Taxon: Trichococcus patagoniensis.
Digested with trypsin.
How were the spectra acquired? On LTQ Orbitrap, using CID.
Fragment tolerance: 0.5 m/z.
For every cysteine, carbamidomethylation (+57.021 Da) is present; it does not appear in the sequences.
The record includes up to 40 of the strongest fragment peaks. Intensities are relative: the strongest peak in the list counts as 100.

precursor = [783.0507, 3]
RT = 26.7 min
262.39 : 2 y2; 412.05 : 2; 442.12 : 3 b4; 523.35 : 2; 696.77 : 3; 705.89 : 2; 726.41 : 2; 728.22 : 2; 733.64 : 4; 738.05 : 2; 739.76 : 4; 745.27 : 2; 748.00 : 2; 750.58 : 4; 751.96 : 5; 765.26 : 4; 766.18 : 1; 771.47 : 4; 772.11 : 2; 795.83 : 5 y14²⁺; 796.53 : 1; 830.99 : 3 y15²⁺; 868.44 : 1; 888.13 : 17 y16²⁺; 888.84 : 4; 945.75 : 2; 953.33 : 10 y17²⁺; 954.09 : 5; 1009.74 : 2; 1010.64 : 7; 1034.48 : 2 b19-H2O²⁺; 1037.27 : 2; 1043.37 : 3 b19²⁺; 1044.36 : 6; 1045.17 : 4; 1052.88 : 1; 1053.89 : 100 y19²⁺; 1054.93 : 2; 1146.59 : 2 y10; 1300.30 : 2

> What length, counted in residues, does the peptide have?
It contains 21 residues.

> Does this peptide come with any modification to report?
Modifications to report: none.

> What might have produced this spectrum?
{"IQSLMNADQSIVNENANKDSR": "99%"}

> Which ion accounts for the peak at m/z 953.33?
The ion y17²⁺ accounts for m/z 953.33: the last 17 residues (MNADQSIVNENANKDSR), charge 2+.

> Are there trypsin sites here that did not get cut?
Number missed: 1, directly after K18.

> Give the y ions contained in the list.
y2, y10, y14, y15, y16, y17 and y19.